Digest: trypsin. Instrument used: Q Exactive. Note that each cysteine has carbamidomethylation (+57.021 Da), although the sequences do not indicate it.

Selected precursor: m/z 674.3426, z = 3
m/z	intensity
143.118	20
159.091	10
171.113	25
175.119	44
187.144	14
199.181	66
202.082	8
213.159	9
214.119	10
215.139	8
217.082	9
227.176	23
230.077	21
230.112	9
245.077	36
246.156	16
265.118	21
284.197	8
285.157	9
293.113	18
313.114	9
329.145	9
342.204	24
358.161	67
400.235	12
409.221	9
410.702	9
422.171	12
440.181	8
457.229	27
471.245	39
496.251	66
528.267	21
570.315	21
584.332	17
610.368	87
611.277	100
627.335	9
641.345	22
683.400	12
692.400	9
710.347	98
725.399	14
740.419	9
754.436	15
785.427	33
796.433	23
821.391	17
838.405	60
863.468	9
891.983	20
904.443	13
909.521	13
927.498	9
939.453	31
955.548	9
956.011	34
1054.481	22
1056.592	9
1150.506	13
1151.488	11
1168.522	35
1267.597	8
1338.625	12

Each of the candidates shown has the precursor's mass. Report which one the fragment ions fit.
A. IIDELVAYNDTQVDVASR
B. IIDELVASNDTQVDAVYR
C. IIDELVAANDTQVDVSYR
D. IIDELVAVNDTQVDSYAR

D - IIDELVAVNDTQVDSYAR. b and y ions with a match: 9 for A, 9 for B, 9 for C and 18 for D.

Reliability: 99%
Ion assignments: y1 175.119, y2 246.156, y3 409.221, y4 496.251, y5 611.277, y6 710.347, y7 838.405, y8 939.453, y9 1054.481, y10 1168.522, y11 1267.597, y12 1338.625, b2 227.176, b3 342.204, b4 471.245, b5 584.332, b6 683.400, b7 754.436, y7-H2O²⁺ 410.702, y10-H2O 1150.506, y10-NH3 1151.488, a2 199.181, internal VA-CO 143.118, internal VA 171.113, internal ND-CO 202.082, internal LV 213.159, internal VN 214.119, internal DT 217.082, internal ND 230.077, internal TQ 230.112, internal DE 245.077, internal LVA 284.197, internal AVN 285.157, internal VND 329.145, internal IDE 358.161, internal DELV 457.229